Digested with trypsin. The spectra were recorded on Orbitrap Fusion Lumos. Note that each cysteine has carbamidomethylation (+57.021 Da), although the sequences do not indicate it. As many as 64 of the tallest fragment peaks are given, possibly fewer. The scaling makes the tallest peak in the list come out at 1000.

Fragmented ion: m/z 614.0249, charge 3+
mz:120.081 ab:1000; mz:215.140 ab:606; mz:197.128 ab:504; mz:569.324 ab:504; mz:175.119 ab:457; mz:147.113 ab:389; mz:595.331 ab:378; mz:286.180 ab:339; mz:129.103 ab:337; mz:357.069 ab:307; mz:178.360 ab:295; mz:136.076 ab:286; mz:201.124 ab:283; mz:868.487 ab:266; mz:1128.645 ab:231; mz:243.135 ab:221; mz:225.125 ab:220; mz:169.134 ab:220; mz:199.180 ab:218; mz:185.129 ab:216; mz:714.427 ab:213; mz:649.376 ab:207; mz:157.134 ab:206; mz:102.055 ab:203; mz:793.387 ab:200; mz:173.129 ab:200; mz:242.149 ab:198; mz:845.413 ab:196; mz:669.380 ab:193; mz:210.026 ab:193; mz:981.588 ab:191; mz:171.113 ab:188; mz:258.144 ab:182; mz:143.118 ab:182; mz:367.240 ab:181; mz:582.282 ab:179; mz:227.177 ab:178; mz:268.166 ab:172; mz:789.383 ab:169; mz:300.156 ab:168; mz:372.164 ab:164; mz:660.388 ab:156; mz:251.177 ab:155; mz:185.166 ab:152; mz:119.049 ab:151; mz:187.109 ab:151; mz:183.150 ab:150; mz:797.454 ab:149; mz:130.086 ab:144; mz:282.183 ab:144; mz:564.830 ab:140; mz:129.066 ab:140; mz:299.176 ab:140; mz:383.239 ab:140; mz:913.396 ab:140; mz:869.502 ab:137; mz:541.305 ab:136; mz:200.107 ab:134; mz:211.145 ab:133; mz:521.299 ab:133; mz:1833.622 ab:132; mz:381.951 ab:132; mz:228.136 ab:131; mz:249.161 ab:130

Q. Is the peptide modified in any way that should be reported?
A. No modification to report.

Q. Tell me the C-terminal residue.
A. Lysine, K.

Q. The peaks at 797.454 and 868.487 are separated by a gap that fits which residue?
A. The two peaks differ by 71.033; this matches alanine (A), residue mass 71.037.

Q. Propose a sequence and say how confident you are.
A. ELGLSLVFIAHDLSVVK, 99%

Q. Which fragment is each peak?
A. 147.113 y1; 173.129 y3²⁺; 660.388 y6; 797.454 y7; 868.487 y8; 1128.645 y10; 564.830 y10²⁺; 714.427 y13²⁺; 243.135 b2; 300.156 b3; 129.103 y1-H2O; 130.086 y1-NH3; 225.125 b2-H2O; 102.055 a1; 215.140 a2; 258.144 GLS internal; 120.081 immonium F